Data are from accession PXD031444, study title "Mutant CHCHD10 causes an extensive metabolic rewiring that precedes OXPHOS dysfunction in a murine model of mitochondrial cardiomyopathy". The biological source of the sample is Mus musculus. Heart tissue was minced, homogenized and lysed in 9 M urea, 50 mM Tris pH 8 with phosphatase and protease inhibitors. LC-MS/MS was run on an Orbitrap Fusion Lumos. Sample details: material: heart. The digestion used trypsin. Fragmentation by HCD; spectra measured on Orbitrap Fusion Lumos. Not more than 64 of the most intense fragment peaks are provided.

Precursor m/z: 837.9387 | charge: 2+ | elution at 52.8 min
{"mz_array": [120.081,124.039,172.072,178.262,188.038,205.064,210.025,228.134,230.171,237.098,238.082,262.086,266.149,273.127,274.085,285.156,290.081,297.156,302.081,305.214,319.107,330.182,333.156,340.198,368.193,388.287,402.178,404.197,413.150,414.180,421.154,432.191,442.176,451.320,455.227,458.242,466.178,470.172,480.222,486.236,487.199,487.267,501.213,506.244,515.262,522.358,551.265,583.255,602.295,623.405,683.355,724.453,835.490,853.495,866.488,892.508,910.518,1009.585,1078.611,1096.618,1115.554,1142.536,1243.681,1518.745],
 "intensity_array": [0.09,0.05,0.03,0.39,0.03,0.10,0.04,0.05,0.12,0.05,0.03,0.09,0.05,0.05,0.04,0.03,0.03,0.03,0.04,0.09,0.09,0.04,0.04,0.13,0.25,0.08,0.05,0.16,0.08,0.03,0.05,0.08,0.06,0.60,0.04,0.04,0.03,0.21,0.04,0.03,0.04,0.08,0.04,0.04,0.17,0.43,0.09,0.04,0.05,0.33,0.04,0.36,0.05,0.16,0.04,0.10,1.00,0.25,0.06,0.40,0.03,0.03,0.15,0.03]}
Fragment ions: {"451.320": "y1 +K[+304.2071]", "522.358": "y2 +A", "623.405": "y3 +T", "724.453": "y4 +T", "853.495": "y5 +E", "910.518": "y6 +G", "1009.585": "y7 +V", "1096.618": "y8 +S", "1243.681": "y9 +F", "205.064": "b2 +GM[+15.9949]", "262.086": "b3 +G", "319.107": "b4 +G", "432.191": "b5 +L", "835.490": "y5-H2O", "892.508": "y6-H2O", "1078.611": "y8-H2O", "368.193": "b5-CH4SO", "414.180": "b5-H2O", "515.262": "b6-CH4SO", "602.295": "b7-CH4SO", "404.197": "a5", "228.134": "internal-GGL", "120.081": "immonium F", "305.214": "whole tag"}
Leading candidate: GM[+15.9949]GGLFSVGETTAK[+304.2071]
Match probability: 0.99
Chemical formula: C66[13C]7H120N16[15N]2O24S
Monoisotopic mass: 1673.8619 Da
Precursor error: +0.6 ppm
Matched intensity: 68%
From protein: Mitochondrial inner membrane m-AAA protease component AFG3L2 (Afg3l2, Q8JZQ2)
Location: 283-296
Order not fixed by the main ion series: G1-M2